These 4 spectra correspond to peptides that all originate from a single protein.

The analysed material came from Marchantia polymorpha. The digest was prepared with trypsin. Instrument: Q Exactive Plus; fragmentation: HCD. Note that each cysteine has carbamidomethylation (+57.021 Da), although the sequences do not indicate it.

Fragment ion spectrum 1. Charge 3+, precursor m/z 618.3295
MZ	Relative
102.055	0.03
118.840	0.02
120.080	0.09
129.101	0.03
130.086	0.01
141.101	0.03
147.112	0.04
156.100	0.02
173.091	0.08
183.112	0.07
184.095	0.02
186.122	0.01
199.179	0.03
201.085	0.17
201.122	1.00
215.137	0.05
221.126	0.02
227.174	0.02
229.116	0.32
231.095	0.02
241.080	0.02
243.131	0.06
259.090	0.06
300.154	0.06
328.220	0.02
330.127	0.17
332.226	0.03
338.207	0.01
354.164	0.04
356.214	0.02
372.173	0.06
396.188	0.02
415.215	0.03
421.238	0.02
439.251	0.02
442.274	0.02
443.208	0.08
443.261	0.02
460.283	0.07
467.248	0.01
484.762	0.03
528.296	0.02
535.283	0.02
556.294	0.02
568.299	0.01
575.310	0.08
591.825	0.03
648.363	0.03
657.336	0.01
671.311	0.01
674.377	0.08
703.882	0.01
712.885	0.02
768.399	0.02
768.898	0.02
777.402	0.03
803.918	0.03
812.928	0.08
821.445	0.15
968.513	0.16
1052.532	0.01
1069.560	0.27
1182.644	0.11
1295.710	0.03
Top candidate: DLAEELLTFFVDQGKK [99%]
Peak annotations:
102.055	immonium E
120.080	immonium F
129.101	y1-18
130.086	y1-17
147.112	y1
173.091	internal AE-28
186.122	internal GK
199.179	internal LL-28
201.085	internal AE
201.122	a2
215.137	internal LT
227.174	internal LL
229.116	b2
231.095	internal EE-28
241.080	internal EE-18
243.131	internal EL
259.090	internal EE
300.154	b3
328.220	internal LLT
330.127	internal AEE
332.226	y3
338.207	internal ELL-18
354.164	internal EEL-18
356.214	internal ELL
372.173	internal EEL
396.188	internal TFF
442.274	y4-18
443.208	internal LAEE
443.261	y4-17
460.283	y4
484.762	y8(2+)
535.283	y9(2+)
575.310	y5
591.825	y10(2+)
648.363	y11(2+)
674.377	y6
703.882	y12-18(2+)
712.885	y12(2+)
768.399	y13-18(2+)
768.898	y13-17(2+)
777.402	y13(2+)
803.918	y14-18(2+)
812.928	y14(2+)
821.445	y7
968.513	y8
1052.532	y9-17
1069.560	y9
1182.644	y10

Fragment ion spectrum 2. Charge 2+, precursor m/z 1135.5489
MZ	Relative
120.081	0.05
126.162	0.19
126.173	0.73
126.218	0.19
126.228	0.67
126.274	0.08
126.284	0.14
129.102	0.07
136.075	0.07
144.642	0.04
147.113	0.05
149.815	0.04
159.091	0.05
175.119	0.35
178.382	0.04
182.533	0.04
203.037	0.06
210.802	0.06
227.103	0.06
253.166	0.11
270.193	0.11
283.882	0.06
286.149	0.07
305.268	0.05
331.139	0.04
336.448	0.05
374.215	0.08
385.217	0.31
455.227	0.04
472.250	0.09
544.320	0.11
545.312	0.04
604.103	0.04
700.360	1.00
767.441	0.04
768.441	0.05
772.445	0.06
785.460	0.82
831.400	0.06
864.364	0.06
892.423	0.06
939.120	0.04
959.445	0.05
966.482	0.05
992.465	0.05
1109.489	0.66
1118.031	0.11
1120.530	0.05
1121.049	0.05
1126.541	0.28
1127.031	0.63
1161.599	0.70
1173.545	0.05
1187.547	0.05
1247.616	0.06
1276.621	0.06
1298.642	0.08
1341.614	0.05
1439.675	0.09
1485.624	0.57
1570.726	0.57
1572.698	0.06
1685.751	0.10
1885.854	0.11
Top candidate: LRDSIDMYDNFDQIGLAQR [99%]
Peak annotations:
120.081	immonium F
136.075	immonium Y
175.119	y1
253.166	b2-17
270.193	b2
286.149	y2-17
374.215	y3
385.217	b3
455.227	b4-17
472.250	b4
544.320	y5
700.360	b6
768.441	y7-17
785.460	y7
831.400	b7
1109.489	b9
1126.541	precursor-18(2+)
1127.031	precursor-17(2+)
1161.599	y10
1276.621	y11
1439.675	y12
1485.624	b12
1570.726	y13
1685.751	y14
1885.854	y16

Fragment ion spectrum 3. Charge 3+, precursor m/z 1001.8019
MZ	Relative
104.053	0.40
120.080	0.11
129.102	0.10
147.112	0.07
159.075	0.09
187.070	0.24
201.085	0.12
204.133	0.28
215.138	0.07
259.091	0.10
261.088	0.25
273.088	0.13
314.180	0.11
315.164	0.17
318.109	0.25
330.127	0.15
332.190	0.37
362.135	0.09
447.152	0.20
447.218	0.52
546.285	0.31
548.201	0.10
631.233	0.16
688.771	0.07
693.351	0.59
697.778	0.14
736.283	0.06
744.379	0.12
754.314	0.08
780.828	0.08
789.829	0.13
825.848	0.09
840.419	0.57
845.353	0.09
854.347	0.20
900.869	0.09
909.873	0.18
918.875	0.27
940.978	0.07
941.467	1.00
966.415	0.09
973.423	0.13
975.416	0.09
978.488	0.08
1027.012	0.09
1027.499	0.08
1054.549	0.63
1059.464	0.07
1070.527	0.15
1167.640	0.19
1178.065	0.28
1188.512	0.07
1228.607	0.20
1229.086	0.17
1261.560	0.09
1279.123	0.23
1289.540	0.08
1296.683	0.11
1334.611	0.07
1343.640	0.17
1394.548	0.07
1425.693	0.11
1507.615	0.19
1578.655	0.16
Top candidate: DAMETTSQSGDRDLAEELLTFFVDQGK [99%]
Peak annotations:
104.053	immonium M
120.080	immonium F
129.102	y1-18
147.112	y1
159.075	a2
187.070	b2
201.085	internal AE
204.133	y2
215.138	internal LT
259.091	internal EE
261.088	internal ME
314.180	y3-18
315.164	y3-17
318.109	b3
330.127	internal AEE
332.190	y3
362.135	internal MET
447.152	b4
447.218	y4
546.285	y5
548.201	b5
631.233	b6-18
688.771	b13-18(2+)
693.351	y6
697.778	b13(2+)
736.283	b7
754.314	b14(2+)
780.828	b15-18(2+)
789.829	b15(2+)
840.419	y7
845.353	b16-18(2+)
854.347	b16(2+)
909.873	b17-18(2+)
918.875	b17(2+)
940.978	y16(2+)
941.467	y8
966.415	b18-18(2+)
975.416	b18(2+)
1027.012	y18(2+)
1054.549	y9
1070.527	y19(2+)
1167.640	y10
1178.065	y21(2+)
1228.607	y22(2+)
1279.123	y23(2+)
1296.683	y11
1334.611	y24-18(2+)
1343.640	y24(2+)
1394.548	b13
1425.693	y12
1507.615	b14
1578.655	b15

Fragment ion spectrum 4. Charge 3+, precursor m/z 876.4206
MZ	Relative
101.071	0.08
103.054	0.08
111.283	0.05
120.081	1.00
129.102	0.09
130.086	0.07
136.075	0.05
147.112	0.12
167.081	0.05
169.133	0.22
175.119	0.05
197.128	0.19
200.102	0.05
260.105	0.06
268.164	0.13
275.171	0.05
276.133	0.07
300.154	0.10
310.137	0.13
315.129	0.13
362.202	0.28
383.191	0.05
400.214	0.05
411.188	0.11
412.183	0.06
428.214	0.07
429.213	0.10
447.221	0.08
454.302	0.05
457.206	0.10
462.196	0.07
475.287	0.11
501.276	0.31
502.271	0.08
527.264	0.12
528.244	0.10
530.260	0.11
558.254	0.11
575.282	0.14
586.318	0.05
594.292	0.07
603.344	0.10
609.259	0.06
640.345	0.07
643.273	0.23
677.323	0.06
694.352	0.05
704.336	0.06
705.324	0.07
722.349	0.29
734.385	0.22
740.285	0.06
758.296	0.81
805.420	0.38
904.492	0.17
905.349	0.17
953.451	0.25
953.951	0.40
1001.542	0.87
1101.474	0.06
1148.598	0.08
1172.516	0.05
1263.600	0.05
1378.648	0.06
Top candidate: QADLFFPPDFADDFPVAMQISQK [99%]
Peak annotations:
101.071	a1
120.081	immonium F
129.102	y1-18
130.086	y1-17
147.112	y1
169.133	internal PV-28
197.128	internal PV
200.102	b2
260.105	internal MQ
268.164	internal PVA
275.171	y2
300.154	internal ADL
310.137	internal PPD
315.129	b3
362.202	y3
411.188	b4-17
428.214	b4
447.221	internal ADLF
457.206	internal FPPD
475.287	y4
501.276	y9(2+)
527.264	internal PVAMQ
528.244	internal PPDFA
558.254	b5-17
575.282	b5
586.318	y5-17
603.344	y5
640.345	internal PVAMQI
643.273	internal PPDFAD
694.352	a6
704.336	b6-18
705.324	b6-17
722.349	b6
734.385	y6
805.420	y7
904.492	y8
953.451	y17(2+)
953.951	y17(2+) isotope
1001.542	y9

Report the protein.
Clathrin heavy chain (AXG93_2402s1260, A0A176VTJ1).